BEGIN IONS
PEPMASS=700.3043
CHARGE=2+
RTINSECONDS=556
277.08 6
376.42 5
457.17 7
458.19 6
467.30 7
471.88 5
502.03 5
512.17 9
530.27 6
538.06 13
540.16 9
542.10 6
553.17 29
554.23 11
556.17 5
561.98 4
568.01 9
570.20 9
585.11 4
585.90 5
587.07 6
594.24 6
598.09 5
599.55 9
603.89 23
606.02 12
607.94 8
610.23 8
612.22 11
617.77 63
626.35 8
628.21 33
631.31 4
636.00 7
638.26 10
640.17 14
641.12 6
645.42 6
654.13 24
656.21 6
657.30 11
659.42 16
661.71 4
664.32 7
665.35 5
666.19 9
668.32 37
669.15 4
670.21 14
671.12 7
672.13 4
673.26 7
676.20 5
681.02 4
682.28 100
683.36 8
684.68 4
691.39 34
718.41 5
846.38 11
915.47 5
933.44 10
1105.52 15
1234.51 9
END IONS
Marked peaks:
  277.08 y(2)-H2O
  512.17 b(2)-H2O
  530.27 b(2)
  554.23 y(5)
  617.77 b(9)²⁺
  631.31 b(3)
  664.32 y(6)-H2O
  682.28 y(6)
  683.36 y(6) iso1
  691.39 precursor-H2O²⁺
  718.41 b(4)
  846.38 b(5)
  915.47 b(6)-H2O
  933.44 b(6)
  1105.52 b(8)
  1234.51 b(9)
Shortlist:
- [TMT6plex]-YHTSQSGDEM[Oxidation] (secure)
PTMs: a TMT 6/10/11-plex tag on the N-terminus and oxidation on M10
Molecular formula: C54[13C]4H87N14[15N]O23S
Calculated monoisotopic mass: 1398.5924 Da
Mass error: +1.1 ppm
Source protein: Heat shock protein HSP 90-beta (HSP90AB1, P08238)
Residues: 457-466
Species: Homo sapiens
Measured neutral mass: 1398.594 Da
Residues the ladder does not order: Y1-H2, G7-D8

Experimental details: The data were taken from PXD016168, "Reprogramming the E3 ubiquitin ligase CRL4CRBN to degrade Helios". In terms of species, the sample is from Homo sapiens. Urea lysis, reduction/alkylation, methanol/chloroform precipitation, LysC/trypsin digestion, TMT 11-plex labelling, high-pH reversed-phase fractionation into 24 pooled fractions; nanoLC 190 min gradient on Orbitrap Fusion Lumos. Sample details: run type: fraction series; strain: Jurkat; material: cells; health: T-cell acute lymphoblastic leukemia cell line; time: 4 hours; tmt channels: vehicle (DMSO) x3, ALV1 1 µM, ALV2 1 µM; fraction: 7. Proteins were proteolysed with trypsin. Fragmentation: CID; instrument: Orbitrap Fusion Lumos. Fragment m/z values are accurate only to about 0.5.